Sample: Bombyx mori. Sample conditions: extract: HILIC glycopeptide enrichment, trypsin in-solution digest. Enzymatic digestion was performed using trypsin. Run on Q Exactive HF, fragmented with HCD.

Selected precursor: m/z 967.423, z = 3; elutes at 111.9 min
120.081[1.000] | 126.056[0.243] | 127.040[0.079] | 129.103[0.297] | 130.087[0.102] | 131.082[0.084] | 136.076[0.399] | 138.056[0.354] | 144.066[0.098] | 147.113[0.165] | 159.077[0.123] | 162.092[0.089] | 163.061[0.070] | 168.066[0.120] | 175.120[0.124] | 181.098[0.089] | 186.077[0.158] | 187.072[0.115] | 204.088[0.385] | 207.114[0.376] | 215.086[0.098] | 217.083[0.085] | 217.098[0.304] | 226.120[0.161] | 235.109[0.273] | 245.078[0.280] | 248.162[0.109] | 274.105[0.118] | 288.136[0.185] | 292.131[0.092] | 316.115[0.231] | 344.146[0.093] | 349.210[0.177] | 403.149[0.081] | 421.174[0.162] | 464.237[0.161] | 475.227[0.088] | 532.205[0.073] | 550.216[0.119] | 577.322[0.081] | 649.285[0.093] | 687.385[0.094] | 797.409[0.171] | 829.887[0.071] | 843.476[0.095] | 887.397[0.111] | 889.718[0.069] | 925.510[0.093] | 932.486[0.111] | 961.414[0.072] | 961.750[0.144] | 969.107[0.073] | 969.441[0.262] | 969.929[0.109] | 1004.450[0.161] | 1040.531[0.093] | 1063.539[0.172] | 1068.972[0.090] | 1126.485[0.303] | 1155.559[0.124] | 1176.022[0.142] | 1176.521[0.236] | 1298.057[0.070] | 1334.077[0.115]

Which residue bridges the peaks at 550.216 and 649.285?
A residue mass of 99.068, that of valine (V), matches the observed gap of 99.069.

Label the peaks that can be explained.
* 147.113 = y1
* 248.162 = y2
* 349.210 = y3
* 464.237 = y4
* 577.322 = y5
* 797.409 = y7
* 925.510 = y8
* 1040.531 = y9
* 1155.559 = y10
* 829.887 = y14 2+
* 887.397 = y15 2+
* 1004.450 = y17 2+
* 1068.972 = y18 2+
* 1126.485 = y19 2+
* 1176.022 = y20 2+
* 1298.057 = y22 2+
* 235.109 = b2
* 421.174 = b4
* 550.216 = b5
* 649.285 = b6
* 129.103 = y1-H2O
* 130.087 = y1-NH3
* 217.098 = b2-H2O
* 288.136 = b3-H2O
* 532.205 = b5-H2O
* 207.114 = a2
* 961.414 = p-H2O 3+
* 961.750 = p-NH3 3+
* 131.082 = int(SA-CO)
* 159.077 = int(SA)
* 187.072 = int(AD)
* 217.083 = int(DT)
* 245.078 = int(DE)
* 274.105 = int(SAD)
* 316.115 = int(ADE)
* 344.146 = int(DEV)
* 403.149 = int(SADE)
* 120.081 = F immonium
* 136.076 = Y immonium
* 1176.521 = y20 2+ iso1

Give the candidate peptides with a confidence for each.
FSADEVDEAYDQM(ox)DIDDKGYIDTTK
Reliability: 99%

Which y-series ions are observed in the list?
y1, y2, y3, y4, y5, y7, y8, y9, y10, y14, y15, y17, y18, y19, y20 and y22.

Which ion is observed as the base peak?
The ion at m/z 120.081 is F immonium, corresponding to the immonium ion of phenylalanine.